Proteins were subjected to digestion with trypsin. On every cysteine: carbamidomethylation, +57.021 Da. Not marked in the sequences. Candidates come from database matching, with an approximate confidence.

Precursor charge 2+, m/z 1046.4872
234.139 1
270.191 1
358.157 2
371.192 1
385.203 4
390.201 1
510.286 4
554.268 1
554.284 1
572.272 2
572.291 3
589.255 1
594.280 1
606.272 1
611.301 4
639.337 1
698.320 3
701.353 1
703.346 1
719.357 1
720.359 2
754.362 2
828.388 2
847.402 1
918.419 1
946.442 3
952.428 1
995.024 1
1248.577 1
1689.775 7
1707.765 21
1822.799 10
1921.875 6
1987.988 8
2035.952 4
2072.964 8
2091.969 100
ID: GIVDPESFTQTYDEYISK, 90%
Mods: none
Calculated mass: 2090.9684 Da
Matched intensity: 76%
Stretches of unproven order: G1-I2, P5-E6, S7-T9, Q10-Y12, Y15-K18
Peak assignments:
b4	385.203
y4	510.286
b6	611.301
y5	639.337
y6	754.362
b9	946.442
y16-18(2+)	952.428
y14-18	1689.775
y14	1707.765
y15	1822.799
y16	1921.875
precursor	2091.969